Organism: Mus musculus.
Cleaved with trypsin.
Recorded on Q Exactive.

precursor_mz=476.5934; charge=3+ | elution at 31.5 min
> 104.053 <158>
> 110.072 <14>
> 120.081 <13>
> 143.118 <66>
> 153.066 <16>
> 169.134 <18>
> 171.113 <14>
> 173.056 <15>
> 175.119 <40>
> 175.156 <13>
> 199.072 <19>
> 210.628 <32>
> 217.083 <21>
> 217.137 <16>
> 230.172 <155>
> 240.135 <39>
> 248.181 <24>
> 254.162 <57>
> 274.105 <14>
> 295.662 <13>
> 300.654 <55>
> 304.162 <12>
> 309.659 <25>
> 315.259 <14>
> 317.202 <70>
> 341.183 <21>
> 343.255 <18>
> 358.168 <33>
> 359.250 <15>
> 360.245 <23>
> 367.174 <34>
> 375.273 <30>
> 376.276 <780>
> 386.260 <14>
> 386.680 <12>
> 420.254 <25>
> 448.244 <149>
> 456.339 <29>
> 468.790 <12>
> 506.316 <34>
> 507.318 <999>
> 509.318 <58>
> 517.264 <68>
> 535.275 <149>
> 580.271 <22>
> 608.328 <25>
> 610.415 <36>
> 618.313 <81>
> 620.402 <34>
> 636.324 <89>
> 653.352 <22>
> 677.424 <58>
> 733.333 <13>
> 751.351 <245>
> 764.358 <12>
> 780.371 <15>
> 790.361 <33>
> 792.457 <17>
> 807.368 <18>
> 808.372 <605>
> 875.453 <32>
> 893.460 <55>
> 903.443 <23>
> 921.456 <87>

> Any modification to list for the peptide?
Reportable modification: yes; a TMT 6/10/11-plex tag on the N-terminus and a TMT 6/10/11-plex tag on K9.

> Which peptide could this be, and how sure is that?
[TMT6plex]-SMSTDGLMK[TMT6plex] - 0.99

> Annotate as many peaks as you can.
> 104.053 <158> [immonium M]
> 110.072 <14> [unassigned]
> 120.081 <13> [unassigned]
> 143.118 <66> [internal-GL-CO]
> 153.066 <16> [unassigned]
> 169.134 <18> [unassigned]
> 171.113 <14> [internal-GL]
> 173.056 <15> [internal-DG]
> 175.119 <40> [unassigned]
> 175.156 <13> [unassigned]
> 199.072 <19> [internal-TD-H2O]
> 210.628 <32> [unassigned]
> 217.083 <21> [internal-TD]
> 217.137 <16> [unassigned]
> 230.172 <155> [cleaved tag]
> 240.135 <39> [unassigned]
> 248.181 <24> [unassigned]
> 254.162 <57> [y2++]
> 274.105 <14> [internal-TDG]
> 295.662 <13> [unassigned]
> 300.654 <55> [unassigned]
> 304.162 <12> [unassigned]
> 309.659 <25> [unassigned]
> 315.259 <14> [unassigned]
> 317.202 <70> [b1]
> 341.183 <21> [unassigned]
> 343.255 <18> [unassigned]
> 358.168 <33> [unassigned]
> 359.250 <15> [y1-NH3]
> 360.245 <23> [unassigned]
> 367.174 <34> [unassigned]
> 375.273 <30> [unassigned]
> 376.276 <780> [y1]
> 386.260 <14> [unassigned]
> 386.680 <12> [unassigned]
> 420.254 <25> [unassigned]
> 448.244 <149> [b2]
> 456.339 <29> [unassigned]
> 468.790 <12> [unassigned]
> 506.316 <34> [unassigned]
> 507.318 <999> [y2]
> 509.318 <58> [unassigned]
> 517.264 <68> [b3-H2O]
> 535.275 <149> [b3]
> 580.271 <22> [unassigned]
> 608.328 <25> [a4]
> 610.415 <36> [unassigned]
> 618.313 <81> [b4-H2O]
> 620.402 <34> [y3]
> 636.324 <89> [b4]
> 653.352 <22> [unassigned]
> 677.424 <58> [y4]
> 733.333 <13> [b5-H2O]
> 751.351 <245> [b5]
> 764.358 <12> [unassigned]
> 780.371 <15> [unassigned]
> 790.361 <33> [b6-H2O]
> 792.457 <17> [y5]
> 807.368 <18> [unassigned]
> 808.372 <605> [b6]
> 875.453 <32> [unassigned]
> 893.460 <55> [a7]
> 903.443 <23> [b7-H2O]
> 921.456 <87> [b7]

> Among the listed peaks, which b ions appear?
b1, b2, b3, b4, b5, b6 and b7.

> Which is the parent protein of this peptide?
Citrate synthase, mitochondrial (Cs, Q9CZU6), residues 451 to 459.

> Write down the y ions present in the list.
y1, y2, y3, y4 and y5.

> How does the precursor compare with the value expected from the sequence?
The computed m/z is 476.5928; the error is therefore +1.3 ppm.